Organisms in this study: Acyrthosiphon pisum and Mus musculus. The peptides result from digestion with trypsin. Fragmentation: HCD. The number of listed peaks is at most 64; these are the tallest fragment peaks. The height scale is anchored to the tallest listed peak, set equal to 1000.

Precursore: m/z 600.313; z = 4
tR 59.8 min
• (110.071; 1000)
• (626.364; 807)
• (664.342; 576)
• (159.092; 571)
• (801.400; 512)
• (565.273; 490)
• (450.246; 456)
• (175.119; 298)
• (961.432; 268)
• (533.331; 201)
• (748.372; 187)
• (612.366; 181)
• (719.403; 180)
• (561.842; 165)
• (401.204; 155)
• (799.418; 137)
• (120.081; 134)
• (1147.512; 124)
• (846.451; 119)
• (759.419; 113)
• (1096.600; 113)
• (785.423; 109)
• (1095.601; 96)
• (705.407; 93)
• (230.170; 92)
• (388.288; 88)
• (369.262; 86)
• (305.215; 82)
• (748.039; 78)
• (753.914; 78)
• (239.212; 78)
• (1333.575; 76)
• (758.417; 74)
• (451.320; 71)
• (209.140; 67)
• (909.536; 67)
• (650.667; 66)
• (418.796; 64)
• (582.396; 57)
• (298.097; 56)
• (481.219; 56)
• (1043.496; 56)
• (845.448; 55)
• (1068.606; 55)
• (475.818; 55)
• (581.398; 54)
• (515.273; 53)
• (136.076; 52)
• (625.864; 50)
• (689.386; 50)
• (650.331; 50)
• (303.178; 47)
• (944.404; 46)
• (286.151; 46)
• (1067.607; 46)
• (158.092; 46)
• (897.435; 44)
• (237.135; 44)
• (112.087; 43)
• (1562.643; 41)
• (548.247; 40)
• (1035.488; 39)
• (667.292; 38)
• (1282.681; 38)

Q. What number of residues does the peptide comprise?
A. Number of residues: 14.

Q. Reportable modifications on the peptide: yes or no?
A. Yes, this peptide has a TMTpro tag on the N-terminus, a TMTpro tag on K1 and carbamidomethylation on C8.

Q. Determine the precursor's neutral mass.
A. The calculation (m/z − 1.00728) × 4 returns 2397.223 Da.

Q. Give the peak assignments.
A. 110.071 = immonium H | 626.364 = b6++ | 664.342 = y5 | 159.092 = immonium W | 801.400 = y6 | 565.273 = y4 | 450.246 = y3 | 175.119 = y1 | 961.432 = y7 | 533.331 = b4++ | 719.403 = b7++ | 561.842 = b5++ | 401.204 = y6++ | 799.418 = b8++ | 120.081 = immonium F | 1147.512 = y8 | 369.262 = b1++ | 305.215 = whole tag | 1333.575 = y10 | 209.140 = int(HV-CO) | 650.667 = b11+++ 13C | 418.796 = b2++ | 298.097 = int(C[Carbamidomethyl]H) | 481.219 = y7++ | 475.818 = b3++ | 650.331 = b11+++ | 303.178 = y2 | 944.404 = y7-NH3 | 286.151 = y2-NH3 | 158.092 = y1-NH3 | 237.135 = int(HV) | 112.087 = immonium R-NH3 | 1562.643 = y12 | 548.247 = y4-NH3 | 667.292 = y10++

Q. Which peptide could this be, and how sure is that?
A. [TMTpro]-K[TMTpro]VNDGEWC[Carbamidomethyl]HVDFQR
Assignment confidence: high, 99%
Also possible: n/a